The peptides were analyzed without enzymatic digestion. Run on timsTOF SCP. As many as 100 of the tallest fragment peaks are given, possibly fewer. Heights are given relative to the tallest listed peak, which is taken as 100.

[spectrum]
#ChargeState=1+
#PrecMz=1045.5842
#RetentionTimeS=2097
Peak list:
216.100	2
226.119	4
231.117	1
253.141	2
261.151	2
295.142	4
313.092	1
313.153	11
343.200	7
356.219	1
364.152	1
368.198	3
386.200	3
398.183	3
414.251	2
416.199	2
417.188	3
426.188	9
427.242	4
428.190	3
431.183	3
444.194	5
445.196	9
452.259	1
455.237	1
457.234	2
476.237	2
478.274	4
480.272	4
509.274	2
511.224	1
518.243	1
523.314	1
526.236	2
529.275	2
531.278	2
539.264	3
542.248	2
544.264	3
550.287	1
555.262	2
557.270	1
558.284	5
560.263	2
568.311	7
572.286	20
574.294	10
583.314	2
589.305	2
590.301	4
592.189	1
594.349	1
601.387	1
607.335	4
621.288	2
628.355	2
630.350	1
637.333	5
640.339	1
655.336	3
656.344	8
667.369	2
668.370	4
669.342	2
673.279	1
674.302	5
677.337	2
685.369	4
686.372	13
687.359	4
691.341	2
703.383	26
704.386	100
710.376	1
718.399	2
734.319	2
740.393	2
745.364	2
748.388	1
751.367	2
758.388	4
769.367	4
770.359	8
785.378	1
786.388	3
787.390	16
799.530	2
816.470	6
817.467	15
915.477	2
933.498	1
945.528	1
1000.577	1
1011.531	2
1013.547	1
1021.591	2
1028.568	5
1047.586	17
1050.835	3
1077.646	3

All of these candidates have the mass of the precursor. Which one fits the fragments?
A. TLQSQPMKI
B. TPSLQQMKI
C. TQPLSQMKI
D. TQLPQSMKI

Candidate D, TQLPQSMKI. A count of matched b and y ions gives 5 for A, 2 for B, 3 for C and 7 for D.

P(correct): 99%
Peak assignments:
b3	343.200
y4	478.274
b5	568.311
y5-17	589.305
b6-18	637.333
b6	655.336
y6-18	685.369
y6	703.383
a7	758.388
b7-17	769.367
b7	786.388
y7	816.470
p-17	1028.568